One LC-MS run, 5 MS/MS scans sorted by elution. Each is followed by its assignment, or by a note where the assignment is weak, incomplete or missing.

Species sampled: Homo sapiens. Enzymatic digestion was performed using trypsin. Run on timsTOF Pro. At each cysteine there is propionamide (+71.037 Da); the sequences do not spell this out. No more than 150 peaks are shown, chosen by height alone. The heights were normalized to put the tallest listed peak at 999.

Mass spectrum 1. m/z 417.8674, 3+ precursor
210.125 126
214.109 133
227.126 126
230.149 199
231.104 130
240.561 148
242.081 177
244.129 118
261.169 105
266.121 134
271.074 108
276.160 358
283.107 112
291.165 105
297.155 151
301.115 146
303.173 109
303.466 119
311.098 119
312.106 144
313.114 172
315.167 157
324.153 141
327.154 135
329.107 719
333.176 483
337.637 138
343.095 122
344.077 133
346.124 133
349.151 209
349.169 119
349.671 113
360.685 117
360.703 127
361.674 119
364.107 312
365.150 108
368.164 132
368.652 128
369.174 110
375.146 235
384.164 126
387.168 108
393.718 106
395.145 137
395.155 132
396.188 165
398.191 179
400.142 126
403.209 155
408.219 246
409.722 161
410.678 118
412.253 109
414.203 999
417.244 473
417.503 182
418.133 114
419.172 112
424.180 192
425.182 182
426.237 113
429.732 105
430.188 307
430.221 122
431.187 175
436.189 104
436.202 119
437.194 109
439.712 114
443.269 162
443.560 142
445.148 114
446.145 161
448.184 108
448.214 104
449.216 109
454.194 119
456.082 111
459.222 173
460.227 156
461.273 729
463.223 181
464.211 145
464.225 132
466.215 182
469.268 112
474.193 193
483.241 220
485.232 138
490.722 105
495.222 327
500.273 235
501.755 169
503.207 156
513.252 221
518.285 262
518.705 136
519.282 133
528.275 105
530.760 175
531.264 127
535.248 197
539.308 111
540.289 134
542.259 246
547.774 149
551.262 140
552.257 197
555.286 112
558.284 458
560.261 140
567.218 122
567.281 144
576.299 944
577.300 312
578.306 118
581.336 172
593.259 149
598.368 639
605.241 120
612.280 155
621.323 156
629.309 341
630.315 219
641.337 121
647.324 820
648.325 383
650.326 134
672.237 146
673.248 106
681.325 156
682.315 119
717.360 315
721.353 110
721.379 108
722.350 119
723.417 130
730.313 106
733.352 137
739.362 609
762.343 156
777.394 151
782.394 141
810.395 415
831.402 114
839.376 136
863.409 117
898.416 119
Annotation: 276.160 is y2, 333.176 is y3, 461.273 is y4, 576.299 is y5, 739.362 is y6, 810.395 is y7, 329.107 is b4, 315.167 is y3-H2O, 558.284 is y5-H2O, 721.353 is y6-H2O, 361.674 is y6-NH3(2+), 242.081 is b3-H2O, 311.098 is b4-H2O, 424.180 is b5-H2O, 495.222 is b6-H2O, 301.115 is a4, 369.174 is internal-DS[Dehydrated]IA, 464.211 is internal-YDKG, 577.300 is y5 13C, 578.306 is y5 13C2
Assignment: GSDS[Dehydrated]IAYDKGEK - 35%; or GS[Dehydrated]DSIAYDKGEK - 25%; or GSD[Dehydrated]SIAYDKGEK - 25%
The site of the modification is ambiguous.

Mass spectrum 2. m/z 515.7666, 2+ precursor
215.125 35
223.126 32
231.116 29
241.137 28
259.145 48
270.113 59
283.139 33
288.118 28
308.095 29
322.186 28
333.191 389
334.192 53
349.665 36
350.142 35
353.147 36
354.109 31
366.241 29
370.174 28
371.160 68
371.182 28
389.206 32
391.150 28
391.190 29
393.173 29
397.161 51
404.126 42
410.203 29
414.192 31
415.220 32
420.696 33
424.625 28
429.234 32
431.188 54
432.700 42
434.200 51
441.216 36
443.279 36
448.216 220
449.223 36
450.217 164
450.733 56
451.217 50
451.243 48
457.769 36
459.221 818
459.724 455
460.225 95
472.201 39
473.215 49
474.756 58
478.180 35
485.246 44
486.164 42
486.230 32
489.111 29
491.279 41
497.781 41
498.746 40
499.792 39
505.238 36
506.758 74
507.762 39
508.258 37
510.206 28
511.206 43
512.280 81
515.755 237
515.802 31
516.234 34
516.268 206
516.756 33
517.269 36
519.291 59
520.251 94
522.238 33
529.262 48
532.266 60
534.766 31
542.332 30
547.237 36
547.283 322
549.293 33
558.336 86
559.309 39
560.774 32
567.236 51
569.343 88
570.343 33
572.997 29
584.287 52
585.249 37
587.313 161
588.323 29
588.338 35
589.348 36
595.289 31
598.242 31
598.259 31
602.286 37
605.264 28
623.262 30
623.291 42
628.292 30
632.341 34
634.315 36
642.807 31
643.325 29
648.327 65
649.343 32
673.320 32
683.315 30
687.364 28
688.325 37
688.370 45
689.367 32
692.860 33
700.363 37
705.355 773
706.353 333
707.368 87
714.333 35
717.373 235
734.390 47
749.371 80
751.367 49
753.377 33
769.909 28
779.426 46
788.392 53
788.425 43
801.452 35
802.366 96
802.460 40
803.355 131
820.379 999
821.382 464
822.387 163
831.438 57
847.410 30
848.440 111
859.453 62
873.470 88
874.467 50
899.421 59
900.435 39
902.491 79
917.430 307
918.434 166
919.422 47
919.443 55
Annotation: 333.191 is y3, 448.216 is y4, 547.283 is y5, 648.327 is y6, 705.355 is y7, 820.379 is y8, 917.430 is y9, 459.221 is y9(2+), 259.145 is y2-NH3, 431.188 is y4-NH3, 688.325 is y7-NH3, 802.366 is y8-H2O, 803.355 is y8-NH3, 899.421 is y9-H2O, 450.217 is y9-H2O(2+), 506.758 is parent-H2O(2+), 585.249 is internal-PDGTVD, 334.192 is y3 13C, 449.223 is y4 13C, 459.724 is y9(2+) 13C, 460.225 is y9(2+) 13C2, 706.353 is y7 13C, 821.382 is y8 13C, 822.387 is y8 13C2, 918.434 is y9 13C, 919.443 is y9 13C2
Assignment: LPDGTVDGTR - 99%

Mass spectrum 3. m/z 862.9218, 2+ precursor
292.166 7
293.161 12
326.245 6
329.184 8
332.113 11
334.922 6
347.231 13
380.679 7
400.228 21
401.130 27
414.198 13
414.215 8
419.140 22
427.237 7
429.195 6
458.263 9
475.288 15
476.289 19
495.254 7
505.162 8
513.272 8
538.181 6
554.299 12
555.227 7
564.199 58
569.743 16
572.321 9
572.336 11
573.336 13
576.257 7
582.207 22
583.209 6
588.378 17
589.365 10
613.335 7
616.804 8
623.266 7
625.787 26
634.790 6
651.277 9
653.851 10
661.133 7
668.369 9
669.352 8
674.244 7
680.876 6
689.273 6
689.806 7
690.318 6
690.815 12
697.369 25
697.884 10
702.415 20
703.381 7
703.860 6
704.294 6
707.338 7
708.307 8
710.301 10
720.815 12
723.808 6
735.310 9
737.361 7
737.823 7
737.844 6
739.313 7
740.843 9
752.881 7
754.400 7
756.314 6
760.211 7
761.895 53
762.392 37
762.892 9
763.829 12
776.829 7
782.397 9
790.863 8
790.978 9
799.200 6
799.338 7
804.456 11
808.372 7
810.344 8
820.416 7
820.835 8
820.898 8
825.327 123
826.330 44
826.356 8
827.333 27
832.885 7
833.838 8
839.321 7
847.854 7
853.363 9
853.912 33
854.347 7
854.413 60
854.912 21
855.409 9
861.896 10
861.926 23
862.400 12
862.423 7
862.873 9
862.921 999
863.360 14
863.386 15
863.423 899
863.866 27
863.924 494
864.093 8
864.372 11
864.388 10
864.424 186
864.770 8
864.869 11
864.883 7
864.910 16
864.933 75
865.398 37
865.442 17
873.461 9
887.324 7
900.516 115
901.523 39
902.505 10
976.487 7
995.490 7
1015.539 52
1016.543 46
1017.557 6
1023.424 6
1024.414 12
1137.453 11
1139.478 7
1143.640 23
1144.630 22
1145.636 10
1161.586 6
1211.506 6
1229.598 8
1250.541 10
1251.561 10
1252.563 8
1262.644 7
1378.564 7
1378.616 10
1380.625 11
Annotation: 347.231 is y3, 475.288 is y4, 588.378 is y5, 702.415 is y6, 900.516 is y8, 1015.539 is y9, 1143.640 is y10, 572.321 is y10(2+), 653.851 is y11(2+), 697.369 is y12(2+), 761.895 is y13(2+), 332.113 is b3, 419.140 is b4, 582.207 is b5, 710.301 is b6, 825.327 is b7, 1023.424 is b9, 1137.453 is b10, 1250.541 is b11, 625.787 is b11(2+), 1378.616 is b12, 689.806 is b12(2+), 458.263 is y4-NH3, 752.881 is y13-H2O(2+), 401.130 is b4-H2O, 564.199 is b5-H2O, 737.361 is b13-H2O(2+), 737.844 is b13-NH3(2+), 853.912 is parent-H2O(2+), 854.413 is parent-NH3(2+), 862.921 is parent(2+), 292.166 is internal-YK, 329.184 is internal-TNI, 583.209 is b5 13C, 762.392 is y13(2+) 13C, 762.892 is y13(2+) 13C2, 826.330 is b7 13C, 827.333 is b7 13C2, 854.912 is parent-NH3(2+) 13C, 855.409 is parent-NH3(2+) 13C2, 863.423 is parent(2+) 13C, 863.924 is parent(2+) 13C2, 901.523 is y8 13C, 1016.543 is y9 13C
Assignment: SDESYKDPTNIQLSK - 99%

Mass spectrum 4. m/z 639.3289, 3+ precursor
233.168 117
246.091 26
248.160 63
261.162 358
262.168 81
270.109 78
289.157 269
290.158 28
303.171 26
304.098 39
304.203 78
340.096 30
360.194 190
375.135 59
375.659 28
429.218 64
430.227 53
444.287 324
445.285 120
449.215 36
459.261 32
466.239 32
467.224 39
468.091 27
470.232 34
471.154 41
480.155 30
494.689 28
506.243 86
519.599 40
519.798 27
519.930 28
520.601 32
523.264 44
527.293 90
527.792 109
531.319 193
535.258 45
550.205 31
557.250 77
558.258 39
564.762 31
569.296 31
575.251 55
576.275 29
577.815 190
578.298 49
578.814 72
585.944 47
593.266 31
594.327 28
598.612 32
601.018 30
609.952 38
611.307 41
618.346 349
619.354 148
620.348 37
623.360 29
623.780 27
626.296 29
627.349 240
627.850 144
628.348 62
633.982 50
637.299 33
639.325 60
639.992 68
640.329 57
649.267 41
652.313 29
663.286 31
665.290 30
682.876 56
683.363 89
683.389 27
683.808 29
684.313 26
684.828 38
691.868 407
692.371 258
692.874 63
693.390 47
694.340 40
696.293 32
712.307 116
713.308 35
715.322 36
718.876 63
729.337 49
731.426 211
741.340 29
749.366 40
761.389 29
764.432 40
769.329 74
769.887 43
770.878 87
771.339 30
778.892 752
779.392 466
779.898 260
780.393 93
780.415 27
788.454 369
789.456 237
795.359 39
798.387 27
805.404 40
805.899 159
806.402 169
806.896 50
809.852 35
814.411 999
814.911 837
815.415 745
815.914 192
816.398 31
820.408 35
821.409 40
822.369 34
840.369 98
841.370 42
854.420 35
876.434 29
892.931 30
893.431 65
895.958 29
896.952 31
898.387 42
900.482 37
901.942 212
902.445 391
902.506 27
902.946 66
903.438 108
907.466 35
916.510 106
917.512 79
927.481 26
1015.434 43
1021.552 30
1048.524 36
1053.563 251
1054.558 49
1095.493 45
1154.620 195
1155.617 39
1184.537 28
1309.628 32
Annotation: 248.160 is y2, 444.287 is y4, 531.319 is y5, 618.346 is y6, 731.426 is y7, 788.454 is y8, 916.510 is y9, 1053.563 is y10, 527.293 is y10(2+), 1154.620 is y11, 577.815 is y11(2+), 627.349 is y12(2+), 691.868 is y13(2+), 778.892 is y14(2+), 519.599 is y14(3+), 814.411 is y15(2+), 895.958 is y16(2+), 289.157 is b2, 360.194 is b3, 663.286 is b5, 564.762 is b9(2+), 593.266 is b10(2+), 569.296 is y11-NH3(2+), 682.876 is y13-H2O(2+), 683.363 is y13-NH3(2+), 769.887 is y14-H2O(2+), 805.404 is y15-H2O(2+), 805.899 is y15-NH3(2+), 684.828 is b12-NH3(2+), 876.434 is b16-H2O(2+), 261.162 is a2, 639.325 is parent(3+), 246.091 is internal-AC, 304.098 is internal-CE, 375.135 is internal-ACE, 466.239 is internal-VTHQ, 467.224 is internal-EVTH, 262.168 is a2 13C, 290.158 is b2 13C, 519.930 is y14(3+) 13C, 527.792 is y10(2+) 13C, 619.354 is y6 13C, 627.850 is y12(2+) 13C, 628.348 is y12(2+) 13C2, 692.371 is y13(2+) 13C, 692.874 is y13(2+) 13C2, 779.392 is y14(2+) 13C, 779.898 is y14(2+) 13C2, 780.393 is y14(2+) 13C3, 789.456 is y8 13C, 806.402 is y15-NH3(2+) 13C, 806.896 is y15-NH3(2+) 13C2, 814.911 is y15(2+) 13C, 815.415 is y15(2+) 13C2, 815.914 is y15(2+) 13C3, 917.512 is y9 13C, 1054.558 is y10 13C, 1155.617 is y11 13C
Assignment: [Delta:H(2)C(2)]-VYACEVTHQGLSSPVTK - 80%

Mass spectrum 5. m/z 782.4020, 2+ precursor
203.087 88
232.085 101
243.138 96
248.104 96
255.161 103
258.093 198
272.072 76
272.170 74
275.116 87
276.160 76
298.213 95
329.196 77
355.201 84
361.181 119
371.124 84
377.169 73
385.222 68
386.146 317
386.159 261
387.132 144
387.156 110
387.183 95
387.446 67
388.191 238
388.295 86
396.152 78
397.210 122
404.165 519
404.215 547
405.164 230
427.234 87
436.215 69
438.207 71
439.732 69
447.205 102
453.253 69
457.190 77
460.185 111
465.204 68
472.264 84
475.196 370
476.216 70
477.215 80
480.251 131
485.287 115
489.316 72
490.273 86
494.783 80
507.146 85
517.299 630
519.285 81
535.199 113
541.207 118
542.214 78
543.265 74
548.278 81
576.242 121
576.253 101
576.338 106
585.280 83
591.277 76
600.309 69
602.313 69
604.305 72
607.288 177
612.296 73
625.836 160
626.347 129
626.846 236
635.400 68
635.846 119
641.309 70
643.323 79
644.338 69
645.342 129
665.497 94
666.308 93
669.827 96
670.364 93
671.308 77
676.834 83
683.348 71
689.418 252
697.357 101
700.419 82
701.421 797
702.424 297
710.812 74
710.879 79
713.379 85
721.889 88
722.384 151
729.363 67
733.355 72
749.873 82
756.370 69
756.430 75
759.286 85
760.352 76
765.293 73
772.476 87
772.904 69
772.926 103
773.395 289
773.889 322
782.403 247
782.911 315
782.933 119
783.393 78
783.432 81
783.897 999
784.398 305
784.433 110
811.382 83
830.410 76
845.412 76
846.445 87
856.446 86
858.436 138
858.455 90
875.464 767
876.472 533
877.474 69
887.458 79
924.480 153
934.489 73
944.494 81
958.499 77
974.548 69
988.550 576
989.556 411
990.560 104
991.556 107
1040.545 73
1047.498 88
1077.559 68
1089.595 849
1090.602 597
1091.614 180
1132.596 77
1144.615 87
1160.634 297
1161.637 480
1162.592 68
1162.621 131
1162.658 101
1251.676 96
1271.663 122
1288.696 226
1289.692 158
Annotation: 276.160 is y2, 404.215 is y3, 517.299 is y4, 701.421 is y6, 875.464 is y7, 988.550 is y8, 494.783 is y8(2+), 1089.595 is y9, 1160.634 is y10, 1288.696 is y11, 404.165 is b3, 475.196 is b4, 576.242 is b5, 1047.498 is b9, 387.183 is y3-NH3, 858.436 is y7-NH3, 1271.663 is y11-NH3, 635.846 is y11-H2O(2+), 258.093 is b2-H2O, 386.146 is b3-H2O, 387.132 is b3-NH3, 457.190 is b4-H2O, 248.104 is a2, 447.205 is a4, 773.395 is parent-H2O(2+), 773.889 is parent-NH3(2+), 782.403 is parent(2+), 298.213 is internal-ALI, 405.164 is b3 13C, 702.424 is y6 13C, 782.911 is parent(2+) 13C, 876.472 is y7 13C, 877.474 is y7 13C2, 989.556 is y8 13C, 990.560 is y8 13C2, 991.556 is y8 13C3, 1090.602 is y9 13C, 1091.614 is y9 13C2, 1289.692 is y11 13C
Assignment: CTQATLCALIQEK - 99%